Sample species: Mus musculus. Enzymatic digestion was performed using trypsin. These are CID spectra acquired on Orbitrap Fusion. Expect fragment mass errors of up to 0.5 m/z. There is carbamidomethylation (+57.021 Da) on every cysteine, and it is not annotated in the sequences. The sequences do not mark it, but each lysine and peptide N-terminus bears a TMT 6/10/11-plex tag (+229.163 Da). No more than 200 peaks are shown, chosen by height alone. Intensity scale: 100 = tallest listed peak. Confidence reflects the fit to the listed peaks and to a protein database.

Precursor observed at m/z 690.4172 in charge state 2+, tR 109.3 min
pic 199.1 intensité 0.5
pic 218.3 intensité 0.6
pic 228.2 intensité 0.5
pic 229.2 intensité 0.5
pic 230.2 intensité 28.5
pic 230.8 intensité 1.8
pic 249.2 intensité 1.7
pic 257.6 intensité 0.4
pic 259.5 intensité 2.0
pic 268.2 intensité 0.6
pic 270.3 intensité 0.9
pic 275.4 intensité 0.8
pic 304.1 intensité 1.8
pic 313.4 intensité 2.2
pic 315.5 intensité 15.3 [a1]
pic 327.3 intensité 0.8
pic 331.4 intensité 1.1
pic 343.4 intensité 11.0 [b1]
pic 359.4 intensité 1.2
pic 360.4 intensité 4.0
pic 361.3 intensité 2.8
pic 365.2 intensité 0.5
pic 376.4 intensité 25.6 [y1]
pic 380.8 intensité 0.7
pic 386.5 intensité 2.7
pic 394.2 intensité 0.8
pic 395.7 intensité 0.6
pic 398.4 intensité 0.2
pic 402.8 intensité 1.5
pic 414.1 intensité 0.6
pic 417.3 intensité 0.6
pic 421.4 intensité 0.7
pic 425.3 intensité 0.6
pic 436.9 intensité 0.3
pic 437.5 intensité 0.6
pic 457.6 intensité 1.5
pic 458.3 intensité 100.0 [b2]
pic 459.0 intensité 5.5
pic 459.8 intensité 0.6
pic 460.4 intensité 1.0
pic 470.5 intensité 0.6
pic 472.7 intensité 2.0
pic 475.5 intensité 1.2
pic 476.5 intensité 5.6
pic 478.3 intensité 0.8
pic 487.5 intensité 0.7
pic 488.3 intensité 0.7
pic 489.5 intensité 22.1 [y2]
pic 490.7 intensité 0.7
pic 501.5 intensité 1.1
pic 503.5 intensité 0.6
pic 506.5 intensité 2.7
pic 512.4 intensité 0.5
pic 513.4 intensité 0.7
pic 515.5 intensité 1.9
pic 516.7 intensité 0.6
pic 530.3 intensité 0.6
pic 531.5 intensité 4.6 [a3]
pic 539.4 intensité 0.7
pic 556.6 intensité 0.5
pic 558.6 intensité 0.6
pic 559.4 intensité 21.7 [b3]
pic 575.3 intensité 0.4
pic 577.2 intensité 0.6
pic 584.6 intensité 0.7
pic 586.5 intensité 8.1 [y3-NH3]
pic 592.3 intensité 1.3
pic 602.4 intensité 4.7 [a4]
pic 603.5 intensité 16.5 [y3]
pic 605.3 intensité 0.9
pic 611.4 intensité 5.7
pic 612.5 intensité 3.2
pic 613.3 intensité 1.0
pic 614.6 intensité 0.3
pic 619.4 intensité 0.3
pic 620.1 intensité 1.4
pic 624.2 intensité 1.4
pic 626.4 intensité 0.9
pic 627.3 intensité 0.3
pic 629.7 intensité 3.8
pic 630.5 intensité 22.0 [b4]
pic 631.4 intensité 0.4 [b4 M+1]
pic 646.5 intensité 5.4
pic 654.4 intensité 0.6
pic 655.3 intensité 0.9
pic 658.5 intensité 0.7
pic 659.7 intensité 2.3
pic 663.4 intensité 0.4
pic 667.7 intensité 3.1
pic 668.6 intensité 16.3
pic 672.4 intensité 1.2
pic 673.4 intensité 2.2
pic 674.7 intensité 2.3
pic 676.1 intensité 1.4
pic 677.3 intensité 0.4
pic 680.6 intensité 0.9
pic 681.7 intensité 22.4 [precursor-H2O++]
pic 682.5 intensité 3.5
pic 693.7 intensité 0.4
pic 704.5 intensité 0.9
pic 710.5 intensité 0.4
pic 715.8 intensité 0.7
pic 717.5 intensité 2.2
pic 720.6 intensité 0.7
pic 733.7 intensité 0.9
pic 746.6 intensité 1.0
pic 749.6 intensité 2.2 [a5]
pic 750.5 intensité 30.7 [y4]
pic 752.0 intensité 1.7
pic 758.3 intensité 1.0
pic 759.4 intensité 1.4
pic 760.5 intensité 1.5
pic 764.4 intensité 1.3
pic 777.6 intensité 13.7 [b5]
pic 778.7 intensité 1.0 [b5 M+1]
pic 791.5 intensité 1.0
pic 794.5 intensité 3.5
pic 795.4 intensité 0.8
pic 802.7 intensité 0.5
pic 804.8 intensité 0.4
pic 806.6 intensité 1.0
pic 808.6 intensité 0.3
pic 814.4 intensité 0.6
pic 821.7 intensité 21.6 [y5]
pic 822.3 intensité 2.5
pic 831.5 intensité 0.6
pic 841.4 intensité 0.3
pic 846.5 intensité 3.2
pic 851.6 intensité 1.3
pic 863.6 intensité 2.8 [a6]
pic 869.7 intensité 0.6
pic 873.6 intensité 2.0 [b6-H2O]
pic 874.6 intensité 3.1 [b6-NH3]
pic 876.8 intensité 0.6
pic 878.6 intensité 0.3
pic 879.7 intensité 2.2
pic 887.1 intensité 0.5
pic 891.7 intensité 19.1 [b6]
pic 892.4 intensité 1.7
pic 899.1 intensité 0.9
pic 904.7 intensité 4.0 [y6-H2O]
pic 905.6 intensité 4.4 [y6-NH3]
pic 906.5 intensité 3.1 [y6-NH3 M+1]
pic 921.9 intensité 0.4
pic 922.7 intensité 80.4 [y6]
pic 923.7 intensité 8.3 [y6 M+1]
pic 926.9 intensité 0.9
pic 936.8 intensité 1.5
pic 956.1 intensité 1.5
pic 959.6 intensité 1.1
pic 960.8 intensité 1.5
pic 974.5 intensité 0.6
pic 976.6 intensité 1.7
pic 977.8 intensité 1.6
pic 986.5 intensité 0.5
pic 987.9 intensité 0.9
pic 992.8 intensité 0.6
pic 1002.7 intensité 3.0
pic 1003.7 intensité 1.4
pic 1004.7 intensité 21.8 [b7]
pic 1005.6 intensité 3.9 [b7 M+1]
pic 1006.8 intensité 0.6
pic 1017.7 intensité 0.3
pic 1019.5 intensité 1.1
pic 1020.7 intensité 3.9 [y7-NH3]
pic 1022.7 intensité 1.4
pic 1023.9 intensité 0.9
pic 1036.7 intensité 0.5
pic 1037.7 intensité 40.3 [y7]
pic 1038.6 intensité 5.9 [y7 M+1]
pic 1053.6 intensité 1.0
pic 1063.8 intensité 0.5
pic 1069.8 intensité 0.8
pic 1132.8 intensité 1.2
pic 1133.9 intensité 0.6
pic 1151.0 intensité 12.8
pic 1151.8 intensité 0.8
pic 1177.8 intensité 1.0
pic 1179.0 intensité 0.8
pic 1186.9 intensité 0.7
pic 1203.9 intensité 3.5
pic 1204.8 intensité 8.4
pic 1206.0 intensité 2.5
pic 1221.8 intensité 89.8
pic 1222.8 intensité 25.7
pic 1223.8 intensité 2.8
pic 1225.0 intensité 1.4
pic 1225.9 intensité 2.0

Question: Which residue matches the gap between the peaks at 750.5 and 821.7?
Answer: Gap 71.2: alanine (A), residue mass 71.0.

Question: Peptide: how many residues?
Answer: Number of residues: 8.

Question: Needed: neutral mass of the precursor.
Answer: Applying (m/z − 1.00728) × 2 yields 1378.820 Da.

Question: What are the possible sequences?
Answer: LDTAFNLK, near certain